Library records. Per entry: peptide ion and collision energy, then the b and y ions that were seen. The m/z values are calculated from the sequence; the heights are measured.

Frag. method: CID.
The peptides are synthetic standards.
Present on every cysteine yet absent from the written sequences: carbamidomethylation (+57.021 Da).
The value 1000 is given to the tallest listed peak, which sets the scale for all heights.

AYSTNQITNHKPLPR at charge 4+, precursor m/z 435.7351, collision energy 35
m/z: 175.1190 | intensity: 12 | id: y1
m/z: 193.1315 | intensity: 9 | id: y3++
m/z: 235.1077 | intensity: 362 | id: b2
m/z: 241.6579 | intensity: 15 | id: y4++
m/z: 249.8257 | intensity: 1 | id: y6+++
m/z: 272.1717 | intensity: 17 | id: y2
m/z: 287.8400 | intensity: 6 | id: y7+++
m/z: 305.7054 | intensity: 6 | id: y5++
m/z: 322.1397 | intensity: 60 | id: b3
m/z: 359.2172 | intensity: 20 | id: y9+++
m/z: 374.2348 | intensity: 27 | id: y6++
m/z: 385.2558 | intensity: 3 | id: y3
m/z: 401.9034 | intensity: 52 | id: y10+++
m/z: 420.2107 | intensity: 16 | id: b11+++
m/z: 423.1874 | intensity: 51 | id: b4
m/z: 439.9177 | intensity: 27 | id: y11+++
m/z: 473.6003 | intensity: 210 | id: y12+++
m/z: 481.7802 | intensity: 1000 | id: y8++
m/z: 482.3085 | intensity: 1000 | id: y4
m/z: 522.6072 | intensity: 7 | id: b14+++
m/z: 537.2303 | intensity: 46 | id: b5
m/z: 538.3222 | intensity: 224 | id: y9++
m/z: 602.3515 | intensity: 85 | id: y10++
m/z: 610.4035 | intensity: 4 | id: y5
m/z: 659.3729 | intensity: 61 | id: y11++
m/z: 665.2889 | intensity: 57 | id: b6
m/z: 678.3387 | intensity: 2 | id: b12++
m/z: 747.4624 | intensity: 1 | id: y6
m/z: 753.4128 | intensity: 8 | id: y13++
m/z: 778.3730 | intensity: 2 | id: b7
m/z: 861.5054 | intensity: 1 | id: y7

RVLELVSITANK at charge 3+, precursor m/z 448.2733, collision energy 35
m/z: 131.0815 | intensity: 1 | id: y2++
m/z: 147.1128 | intensity: 18 | id: y1
m/z: 166.6001 | intensity: 2 | id: y3++
m/z: 185.1341 | intensity: 12 | id: b3++
m/z: 217.1239 | intensity: 6 | id: y4++
m/z: 249.6554 | intensity: 7 | id: b4++
m/z: 256.1768 | intensity: 9 | id: b2
m/z: 261.1557 | intensity: 36 | id: y2
m/z: 273.6659 | intensity: 74 | id: y5++
m/z: 306.1974 | intensity: 120 | id: b5++
m/z: 317.1819 | intensity: 465 | id: y6++
m/z: 332.1928 | intensity: 305 | id: y3
m/z: 355.7316 | intensity: 638 | id: b6++
m/z: 369.2609 | intensity: 22 | id: b3
m/z: 399.2476 | intensity: 425 | id: b7++
m/z: 423.2582 | intensity: 33 | id: y8++
m/z: 433.2405 | intensity: 911 | id: y4
m/z: 455.7896 | intensity: 77 | id: b8++
m/z: 498.3035 | intensity: 203 | id: b4
m/z: 506.3135 | intensity: 428 | id: b9++
m/z: 541.8320 | intensity: 34 | id: b10++
m/z: 544.3215 | intensity: 9 | id: y10++
m/z: 546.3246 | intensity: 236 | id: y5
m/z: 611.3875 | intensity: 899 | id: b5
m/z: 633.3566 | intensity: 1000 | id: y6
m/z: 710.4559 | intensity: 380 | id: b6
m/z: 732.4250 | intensity: 45 | id: y7
m/z: 797.4880 | intensity: 69 | id: b7
m/z: 845.5091 | intensity: 2 | id: y8
m/z: 910.5720 | intensity: 14 | id: b8
m/z: 1011.6197 | intensity: 1 | id: b9
m/z: 1082.6569 | intensity: 1 | id: b10
m/z: 1087.6357 | intensity: 1 | id: y10

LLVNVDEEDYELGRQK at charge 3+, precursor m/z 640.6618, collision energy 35
m/z: 216.1399 | intensity: 1 | id: y3++
m/z: 227.1754 | intensity: 69 | id: b2
m/z: 301.1927 | intensity: 1 | id: y5++
m/z: 326.2438 | intensity: 17 | id: b3
m/z: 365.7140 | intensity: 1 | id: y6++
m/z: 431.2725 | intensity: 1 | id: y3
m/z: 440.2867 | intensity: 9 | id: b4
m/z: 447.2456 | intensity: 7 | id: y7++
m/z: 488.2939 | intensity: 2 | id: y4
m/z: 504.7591 | intensity: 3 | id: y8++
m/z: 539.3552 | intensity: 13 | id: b5
m/z: 569.2804 | intensity: 3 | id: y9++
m/z: 601.3780 | intensity: 3 | id: y5
m/z: 633.8017 | intensity: 7 | id: y10++
m/z: 654.3821 | intensity: 2 | id: b6
m/z: 691.3151 | intensity: 136 | id: y11++
m/z: 730.4206 | intensity: 1 | id: y6
m/z: 740.8494 | intensity: 70 | id: y12++
m/z: 783.4247 | intensity: 1 | id: b7
m/z: 797.8708 | intensity: 306 | id: y13++
m/z: 823.4070 | intensity: 1 | id: b14++
m/z: 847.4050 | intensity: 1000 | id: y14++
m/z: 887.4363 | intensity: 1 | id: b15++
m/z: 893.4839 | intensity: 3 | id: y7
m/z: 903.9471 | intensity: 71 | id: y15++
m/z: 912.4673 | intensity: 1 | id: b8
m/z: 1008.5109 | intensity: 1 | id: y8
m/z: 1027.4943 | intensity: 2 | id: b9
m/z: 1190.5576 | intensity: 1 | id: b10
m/z: 1266.5961 | intensity: 1 | id: y10
m/z: 1319.6001 | intensity: 1 | id: b11